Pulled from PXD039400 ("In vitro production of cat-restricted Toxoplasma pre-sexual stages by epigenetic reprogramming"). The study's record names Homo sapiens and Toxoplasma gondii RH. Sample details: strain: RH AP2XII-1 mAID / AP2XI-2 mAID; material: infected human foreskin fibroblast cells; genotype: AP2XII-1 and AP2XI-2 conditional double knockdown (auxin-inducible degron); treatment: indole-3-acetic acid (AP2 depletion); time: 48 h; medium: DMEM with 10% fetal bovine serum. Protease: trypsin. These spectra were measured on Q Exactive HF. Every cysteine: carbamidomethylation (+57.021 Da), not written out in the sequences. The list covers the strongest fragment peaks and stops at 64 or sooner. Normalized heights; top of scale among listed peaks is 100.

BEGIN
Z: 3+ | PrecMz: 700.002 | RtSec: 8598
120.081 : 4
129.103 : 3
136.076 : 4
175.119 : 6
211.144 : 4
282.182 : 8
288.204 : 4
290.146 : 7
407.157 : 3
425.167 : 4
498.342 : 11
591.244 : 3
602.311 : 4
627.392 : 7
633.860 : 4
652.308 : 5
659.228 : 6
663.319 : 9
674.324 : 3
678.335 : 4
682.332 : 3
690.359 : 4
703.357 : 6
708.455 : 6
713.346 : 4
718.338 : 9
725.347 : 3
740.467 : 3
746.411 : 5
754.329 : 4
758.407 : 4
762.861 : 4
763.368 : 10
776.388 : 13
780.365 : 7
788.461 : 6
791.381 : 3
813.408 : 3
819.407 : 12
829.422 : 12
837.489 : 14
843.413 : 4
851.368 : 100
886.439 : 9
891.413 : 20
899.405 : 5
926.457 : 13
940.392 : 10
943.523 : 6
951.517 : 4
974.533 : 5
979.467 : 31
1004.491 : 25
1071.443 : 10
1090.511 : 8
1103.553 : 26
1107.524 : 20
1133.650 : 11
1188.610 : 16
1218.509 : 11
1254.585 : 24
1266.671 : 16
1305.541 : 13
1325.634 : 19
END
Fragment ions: y1 +R = 175.119 | y2 +D = 290.146 | y4 +WD = 591.244 | y5 +Y = 754.329 | y6 +P = 851.368 | y7 +K = 979.467 | y8 +Q = 1107.524 | y9 +F = 1254.585 | y10 +A = 1325.634 | y10^2+ = 663.319 | y12^2+ +AQ = 762.861 | y13^2+ +L = 819.407 | y8-17 = 1090.511 | y11-18^2+ = 718.338 | Imm-F = 120.081 | Imm-Y = 136.076
Ranking:
  ETTELAQAFQKPYWDDR, 0.99
Formula: C94H136N24O31; Calculated monoisotopic mass: 2096.9803 Da; Intensity explained: 41%; Backbone bonds with an ion: 11 of 16; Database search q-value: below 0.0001; Order not fixed by the main ion series: E1-E4, A6-Q7, W14-D15